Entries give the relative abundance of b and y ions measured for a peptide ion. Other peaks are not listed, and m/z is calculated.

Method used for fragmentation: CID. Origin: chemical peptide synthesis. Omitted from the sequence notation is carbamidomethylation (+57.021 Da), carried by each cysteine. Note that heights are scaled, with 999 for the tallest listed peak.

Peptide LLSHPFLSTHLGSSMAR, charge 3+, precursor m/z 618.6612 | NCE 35
peak 175.119 2 = y1
peak 189.102 1 = y3++
peak 226.137 3 = b4++
peak 227.175 20 = b2
peak 246.156 6 = y2
peak 276.134 1 = y5++
peak 314.207 8 = b3
peak 348.197 14 = b6++
peak 361.187 2 = y7++
peak 377.197 10 = y3
peak 404.739 3 = b7++
peak 429.716 60 = y8++
peak 448.255 3 = b8++
peak 451.266 71 = b4
peak 464.229 31 = y4
peak 480.240 12 = y9++
peak 523.756 29 = y10++
peak 548.319 5 = b5
peak 551.261 59 = y5
peak 567.309 222 = b10++
peak 580.298 26 = y11++
peak 608.282 385 = y6
peak 623.851 8 = b11++
peak 652.362 39 = b12++
peak 653.832 48 = y12++
peak 695.388 18 = b6
peak 695.878 18 = b13++
peak 702.359 999 = y13++
peak 721.366 234 = y7
peak 739.394 35 = b14++
peak 770.888 45 = y14++
peak 804.914 63 = b15++
peak 808.472 19 = b7
peak 814.404 423 = y15++
peak 840.432 20 = b16++
peak 858.425 34 = y8
peak 870.946 20 = y16++
peak 895.504 12 = b8
peak 959.473 13 = y9
peak 996.551 56 = b9
peak 1046.505 26 = y10
peak 1133.610 13 = b10
peak 1159.589 14 = y11
peak 1306.657 6 = y12
peak 1390.748 1 = b13
peak 1403.710 18 = y13

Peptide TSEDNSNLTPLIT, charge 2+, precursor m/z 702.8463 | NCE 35
peak 233.150 34 = y2
peak 318.130 11 = b3
peak 346.234 11 = y3
peak 433.157 20 = b4
peak 443.286 706 = y4
peak 544.334 999 = y5
peak 547.199 55 = b5
peak 634.231 191 = b6
peak 657.418 121 = y6
peak 748.274 39 = b7
peak 771.461 52 = y7
peak 858.493 75 = y8
peak 861.358 904 = b8
peak 962.406 747 = b9
peak 972.536 17 = y9
peak 1059.459 9 = b10
peak 1087.563 17 = y10
peak 1172.543 371 = b11
peak 1216.606 14 = y11
peak 1285.627 42 = b12
peak 1303.638 2 = y12

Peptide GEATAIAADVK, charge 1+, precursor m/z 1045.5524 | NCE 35
peak 359.156 30 = b4
peak 361.208 86 = y3
peak 430.193 162 = b5
peak 432.245 230 = y4
peak 503.282 663 = y5
peak 543.277 486 = b6
peak 614.314 565 = b7
peak 616.366 404 = y6
peak 685.352 441 = b8
peak 687.404 400 = y7
peak 788.451 223 = y8
peak 800.378 999 = b9
peak 859.488 874 = y9
peak 899.447 721 = b10
peak 988.531 14 = y10

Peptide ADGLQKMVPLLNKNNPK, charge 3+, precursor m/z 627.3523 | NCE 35
peak 187.071 13 = b2
peak 244.093 166 = b3
peak 244.166 166 = y2
peak 300.677 16 = y5++
peak 307.169 2 = b6++
peak 357.177 151 = b4
peak 357.698 151 = y6++
peak 358.208 93 = y3
peak 372.689 26 = b7++
peak 414.240 211 = y7++
peak 422.223 90 = b8++
peak 470.750 214 = b9++
peak 470.782 214 = y8++
peak 472.251 290 = y4
peak 485.235 93 = b5
peak 527.292 96 = b10++
peak 568.843 235 = y10++
peak 583.834 128 = b11++
peak 600.346 308 = y5
peak 613.330 138 = b6
peak 634.363 220 = y11++
peak 698.411 683 = y12++
peak 704.903 32 = b13++
peak 714.389 999 = y6
peak 744.371 287 = b7
peak 761.924 63 = b14++
peak 762.440 526 = y13++
peak 818.946 397 = b15++
peak 818.982 397 = y14++
peak 827.473 730 = y7
peak 843.439 834 = b8
peak 847.493 316 = y15++
peak 867.472 130 = b16++
peak 905.006 58 = y16++
peak 940.492 137 = b9
peak 940.557 137 = y8
peak 1037.610 466 = y9
peak 1053.576 207 = b10
peak 1136.679 28 = y10
peak 1166.660 60 = b11
peak 1267.719 12 = y11
peak 1280.703 12 = b12
peak 1395.814 1 = y12
peak 1408.798 1 = b13

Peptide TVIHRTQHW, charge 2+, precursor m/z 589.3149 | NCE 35
peak 201.123 89 = b2
peak 205.097 39 = y1
peak 286.135 1 = y4++
peak 304.187 2 = b5++
peak 314.207 17 = b3
peak 342.156 208 = y2
peak 364.185 14 = y5++
peak 418.741 25 = b7++
peak 432.715 341 = y6++
peak 451.266 138 = b4
peak 470.215 52 = y3
peak 487.270 999 = b8++
peak 489.257 868 = y7++
peak 538.791 44 = y8++
peak 571.262 224 = y4
peak 607.367 97 = b5
peak 708.415 63 = b6
peak 727.363 212 = y5
peak 836.474 407 = b7
peak 864.422 257 = y6
peak 973.533 76 = b8
peak 977.506 102 = y7

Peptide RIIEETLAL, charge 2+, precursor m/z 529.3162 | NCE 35
peak 203.139 84 = y2
peak 270.192 2 = b2
peak 316.223 11 = y3
peak 321.184 1 = b5++
peak 371.708 9 = b6++
peak 383.277 15 = b3
peak 417.271 15 = y4
peak 428.250 241 = b7++
peak 463.769 999 = b8++
peak 512.319 14 = b4
peak 546.313 5 = y5
peak 641.362 22 = b5
peak 675.356 10 = y6
peak 742.409 43 = b6
peak 788.440 2 = y7
peak 855.493 249 = b7
peak 901.524 1 = y8
peak 926.531 141 = b8

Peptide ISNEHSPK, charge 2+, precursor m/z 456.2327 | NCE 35
peak 147.113 76 = y1
peak 201.123 149 = b2
peak 234.632 15 = y4++
peak 244.166 232 = y2
peak 291.138 8 = b5++
peak 299.153 26 = y5++
peak 315.166 26 = b3
peak 331.198 274 = y3
peak 334.654 86 = b6++
peak 356.175 296 = y6++
peak 399.691 999 = y7++
peak 444.209 230 = b4
peak 468.257 147 = y4
peak 581.268 226 = b5
peak 597.299 158 = y5
peak 668.300 156 = b6
peak 711.342 470 = y6
peak 765.353 130 = b7
peak 798.374 319 = y7

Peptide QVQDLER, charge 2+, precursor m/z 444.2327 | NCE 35
peak 175.119 263 = y1
peak 228.134 122 = b2
peak 304.162 999 = y2
peak 330.669 455 = y5++
peak 356.193 31 = b3
peak 417.246 328 = y3
peak 471.220 18 = b4
peak 532.273 933 = y4
peak 584.304 9 = b5
peak 660.331 426 = y5
peak 713.346 66 = b6
peak 759.400 70 = y6

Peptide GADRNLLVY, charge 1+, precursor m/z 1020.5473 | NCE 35
peak 394.234 1 = y3
peak 400.194 86 = b4
peak 507.318 1 = y4
peak 514.237 57 = b5
peak 621.361 18 = y5
peak 627.321 70 = b6
peak 740.405 216 = b7
peak 777.462 999 = y6
peak 839.473 572 = b8
peak 892.489 48 = y7
peak 963.526 7 = y8

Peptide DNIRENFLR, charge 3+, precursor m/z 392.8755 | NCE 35
peak 144.605 1 = y2++
peak 288.203 225 = y2
peak 314.656 10 = b5++
peak 339.682 5 = y5++
peak 435.271 115 = y3
peak 445.212 47 = b7++
peak 474.275 999 = y7++
peak 499.262 8 = b4
peak 531.296 25 = y8++
peak 549.314 25 = y4
peak 628.305 7 = b5
peak 678.357 21 = y5
peak 742.348 6 = b6
peak 834.458 1 = y6
peak 889.416 1 = b7

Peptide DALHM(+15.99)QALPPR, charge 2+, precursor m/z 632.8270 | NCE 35
peak 187.071 10 = b2
peak 272.172 54 = y2
peak 277.176 11 = y5++
peak 300.155 14 = b3
peak 341.206 22 = y6++
peak 369.224 999 = y3
peak 392.176 19 = b7++
peak 437.214 104 = b4
peak 482.309 134 = y4
peak 483.253 353 = y8++
peak 497.245 26 = b9++
peak 539.795 150 = y9++
peak 553.346 118 = y5
peak 575.313 545 = y10++
peak 584.250 129 = b5
peak 681.404 155 = y6
peak 712.308 64 = b6
peak 783.345 145 = b7
peak 828.440 185 = y7
peak 896.429 864 = b8
peak 965.499 67 = y8
peak 993.482 31 = b9
peak 1078.583 8 = y9
peak 1090.535 39 = b10

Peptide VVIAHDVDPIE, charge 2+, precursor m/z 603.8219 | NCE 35
peak 199.144 32 = b2
peak 261.145 72 = y2
peak 312.228 23 = b3
peak 318.179 2 = b6++
peak 358.197 444 = y3
peak 383.265 11 = b4
peak 425.227 13 = b8++
peak 448.211 8 = y8++
peak 473.753 747 = b9++
peak 504.753 75 = y9++
peak 520.324 41 = b5
peak 530.295 999 = b10++
peak 554.288 24 = y10++
peak 572.293 44 = y5
peak 635.351 17 = b6
peak 687.320 10 = y6
peak 734.420 268 = b7
peak 824.378 20 = y7
peak 849.446 763 = b8
peak 895.416 39 = y8
peak 946.499 217 = b9
peak 1008.500 138 = y9
peak 1059.583 416 = b10
peak 1107.568 5 = y10